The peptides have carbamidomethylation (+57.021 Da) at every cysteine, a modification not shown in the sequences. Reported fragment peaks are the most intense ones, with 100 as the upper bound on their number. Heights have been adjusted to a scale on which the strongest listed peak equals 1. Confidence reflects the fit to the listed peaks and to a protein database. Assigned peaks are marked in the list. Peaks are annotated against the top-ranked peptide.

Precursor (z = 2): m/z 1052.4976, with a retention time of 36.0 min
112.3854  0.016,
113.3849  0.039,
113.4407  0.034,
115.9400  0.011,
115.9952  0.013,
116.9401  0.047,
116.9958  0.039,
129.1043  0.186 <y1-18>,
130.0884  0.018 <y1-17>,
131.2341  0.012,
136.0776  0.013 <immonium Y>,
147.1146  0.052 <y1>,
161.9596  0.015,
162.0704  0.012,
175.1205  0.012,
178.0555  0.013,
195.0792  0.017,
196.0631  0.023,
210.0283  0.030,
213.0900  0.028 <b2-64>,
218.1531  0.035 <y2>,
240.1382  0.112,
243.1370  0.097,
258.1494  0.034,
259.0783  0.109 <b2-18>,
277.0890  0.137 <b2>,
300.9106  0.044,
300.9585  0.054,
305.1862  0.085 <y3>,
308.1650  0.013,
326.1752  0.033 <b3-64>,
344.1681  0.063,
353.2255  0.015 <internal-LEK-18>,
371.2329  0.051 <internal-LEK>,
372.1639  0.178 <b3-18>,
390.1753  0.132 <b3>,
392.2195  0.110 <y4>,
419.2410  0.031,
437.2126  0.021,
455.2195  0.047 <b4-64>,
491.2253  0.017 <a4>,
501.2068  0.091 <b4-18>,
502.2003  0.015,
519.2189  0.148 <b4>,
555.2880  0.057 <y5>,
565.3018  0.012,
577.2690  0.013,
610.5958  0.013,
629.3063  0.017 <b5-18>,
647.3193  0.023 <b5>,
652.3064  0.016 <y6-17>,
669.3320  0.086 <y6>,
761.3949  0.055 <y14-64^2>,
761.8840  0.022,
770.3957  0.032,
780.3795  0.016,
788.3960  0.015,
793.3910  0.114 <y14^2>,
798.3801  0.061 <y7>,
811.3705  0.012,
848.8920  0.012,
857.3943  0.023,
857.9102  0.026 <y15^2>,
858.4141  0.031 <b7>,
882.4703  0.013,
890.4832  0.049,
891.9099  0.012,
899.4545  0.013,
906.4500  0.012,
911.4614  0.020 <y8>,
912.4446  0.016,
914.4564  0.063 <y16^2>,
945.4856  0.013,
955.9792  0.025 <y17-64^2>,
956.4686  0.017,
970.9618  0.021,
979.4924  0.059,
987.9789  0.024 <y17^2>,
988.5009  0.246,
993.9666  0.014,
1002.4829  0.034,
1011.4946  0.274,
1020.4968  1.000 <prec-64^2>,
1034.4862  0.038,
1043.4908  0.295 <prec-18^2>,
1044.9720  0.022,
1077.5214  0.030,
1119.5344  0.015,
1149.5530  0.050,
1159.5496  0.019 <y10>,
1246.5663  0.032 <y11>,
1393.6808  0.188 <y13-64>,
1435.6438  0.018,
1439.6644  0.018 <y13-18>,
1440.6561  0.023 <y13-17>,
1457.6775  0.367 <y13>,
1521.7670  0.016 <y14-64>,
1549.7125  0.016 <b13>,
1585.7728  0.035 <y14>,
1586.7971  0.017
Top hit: EM(ox)LEKPNSM(ox)TLENYSSAK
ID confidence: high
Molecular formula: C87H142N22O34S2 | Monoisotopic mass: 2102.9500 Da | Precursor mass error: +14.5 ppm | Bond coverage: 15 of 17 | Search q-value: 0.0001 | From protein: DNA-directed RNA polymerase subunit omega (rpoZ, A0A291KIU7) | Organism: Brochothrix thermosphacta | Observed mass: 2102.981 Da

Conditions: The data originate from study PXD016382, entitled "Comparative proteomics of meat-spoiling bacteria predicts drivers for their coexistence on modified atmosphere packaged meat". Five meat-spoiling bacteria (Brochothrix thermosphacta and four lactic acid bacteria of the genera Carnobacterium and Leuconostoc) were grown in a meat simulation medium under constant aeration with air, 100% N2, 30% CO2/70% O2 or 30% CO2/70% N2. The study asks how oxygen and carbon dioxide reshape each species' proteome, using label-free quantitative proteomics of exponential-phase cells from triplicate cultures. Cells lysed in 8 M urea by bead beating, reduced (DTT), alkylated (chloroacetamide), trypsin digested, desalted; nanoLC C18 50 min gradient on Q Exactive HF-X, DDA, HCD, positive mode, label-free quantification. The sample: material: bacterial cells; medium: meat simulation medium; time: exponential growth phase. Proteins were cut into peptides with trypsin. The measurements used Q Exactive HF-X as the mass spectrometer and HCD for fragmentation.